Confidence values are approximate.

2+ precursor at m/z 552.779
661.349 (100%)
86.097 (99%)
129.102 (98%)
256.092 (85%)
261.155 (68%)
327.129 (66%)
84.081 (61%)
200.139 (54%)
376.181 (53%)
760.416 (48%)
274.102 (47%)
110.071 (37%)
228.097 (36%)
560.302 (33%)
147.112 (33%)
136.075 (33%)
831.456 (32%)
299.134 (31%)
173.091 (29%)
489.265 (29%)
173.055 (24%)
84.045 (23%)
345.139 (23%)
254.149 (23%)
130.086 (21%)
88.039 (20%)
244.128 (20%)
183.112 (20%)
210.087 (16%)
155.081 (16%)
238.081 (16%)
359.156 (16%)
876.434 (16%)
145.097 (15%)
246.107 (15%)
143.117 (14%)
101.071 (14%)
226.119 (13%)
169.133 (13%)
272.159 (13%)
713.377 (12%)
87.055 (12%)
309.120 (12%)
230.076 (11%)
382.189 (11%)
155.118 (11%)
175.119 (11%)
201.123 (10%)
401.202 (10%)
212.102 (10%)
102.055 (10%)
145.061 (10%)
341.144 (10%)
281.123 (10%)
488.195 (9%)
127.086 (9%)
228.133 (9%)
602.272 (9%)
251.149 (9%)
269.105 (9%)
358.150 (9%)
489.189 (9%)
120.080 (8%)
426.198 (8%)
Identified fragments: 84.081 (immonium K-NH3); 86.097 (immonium L/I); 87.055 (immonium N); 88.039 (a1); 129.102 (y1-H2O); 130.086 (y1-NH3); 145.061 (a2); 145.097 (internal TA-CO); 147.112 (y1); 155.081 (internal TA-H2O); 173.055 (b2); 173.091 (internal TA); 183.112 (internal VT-H2O); 201.123 (internal VT); 230.076 (internal DN); 244.128 (y2-NH3); 246.107 (a3); 254.149 (internal TAV-H2O); 256.092 (b3-H2O); 261.155 (y2); 272.159 (internal TAV); 274.102 (b3); 327.129 (b4-H2O); 345.139 (b4); 359.156 (y3-NH3); 376.181 (y3); 401.202 (internal TAID); 426.198 (b5-H2O); 489.265 (y4); 560.302 (y5); 661.349 (y6); 760.416 (y7); 831.456 (y8)
Proposed sequence: DGTAVTAIDNK
How sure: 0.99
Modified residues: none; Elemental formula: C45H77N13O19; Monoisotopic mass: 1103.5459 Da; Cleavages seen: 9 of 10; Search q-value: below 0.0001; Protein's organism: Mytilus edulis; Precursor neutral mass: 1103.543 Da

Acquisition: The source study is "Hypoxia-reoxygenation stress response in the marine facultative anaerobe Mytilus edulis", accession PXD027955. In terms of species, the sample is from Mytilus edulis. Sample conditions: material: digestive gland mitochondria; extract: phosphoprotein enrichment; treatment: hypoxia-reoxygenation (10 min anoxia, 15 min reoxygenation). The proteins underwent trypsin digestion. The mass spectrometer was Q Exactive.